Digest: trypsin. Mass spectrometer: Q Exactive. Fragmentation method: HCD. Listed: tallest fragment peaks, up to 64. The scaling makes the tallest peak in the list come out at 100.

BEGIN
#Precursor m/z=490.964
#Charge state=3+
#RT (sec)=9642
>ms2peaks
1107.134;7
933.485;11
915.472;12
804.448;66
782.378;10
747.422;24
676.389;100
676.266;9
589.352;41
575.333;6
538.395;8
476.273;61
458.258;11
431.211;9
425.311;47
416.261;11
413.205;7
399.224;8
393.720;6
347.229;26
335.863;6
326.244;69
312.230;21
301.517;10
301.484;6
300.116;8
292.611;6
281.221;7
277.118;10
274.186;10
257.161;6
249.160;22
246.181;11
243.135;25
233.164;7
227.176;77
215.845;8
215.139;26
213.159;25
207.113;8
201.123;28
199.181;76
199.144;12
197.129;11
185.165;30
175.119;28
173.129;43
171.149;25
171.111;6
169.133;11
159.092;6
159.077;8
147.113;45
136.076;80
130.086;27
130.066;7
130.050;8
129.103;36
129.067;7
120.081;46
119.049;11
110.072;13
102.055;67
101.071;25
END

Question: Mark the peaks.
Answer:
* 101.071 = int(GA-CO)
* 102.055 = immonium E
* 129.067 = int(GA)
* 129.103 = y1-H2O
* 130.086 = y1-NH3
* 147.113 = y1
* 159.077 = int(AS)
* 171.149 = int(VV-CO)
* 173.129 = int(SL-CO)
* 185.165 = int(LV-CO)
* 199.144 = int(VV)
* 199.181 = a2
* 201.123 = int(SL)
* 213.159 = int(LV)
* 215.139 = int(LE-CO)
* 227.176 = b2
* 243.135 = int(LE)
* 246.181 = y2
* 312.230 = int(LVV)
* 326.244 = b3
* 347.229 = y3
* 393.720 = y8-H2O^2+
* 399.224 = int(VLEG)
* 425.311 = b4
* 431.211 = int(SLET)
* 458.258 = y4-H2O
* 476.273 = y4
* 538.395 = b5
* 589.352 = y5
* 676.389 = y6
* 747.422 = y7
* 804.448 = y8
* 915.472 = y9-H2O
* 933.485 = y9

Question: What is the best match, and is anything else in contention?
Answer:
1. LLVVLEGASLETVK, 90%
2. LIVVLEGASLETVK, 5%
The I/L forms fit the peaks equally well.

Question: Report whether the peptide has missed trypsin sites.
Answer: No, none.

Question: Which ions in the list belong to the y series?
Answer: y1, y2, y3, y4, y5, y6, y7, y8 and y9.

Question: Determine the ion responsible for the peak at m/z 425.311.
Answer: m/z 425.311 represents b4, namely the first 4 residues (LLVV), charge 1+.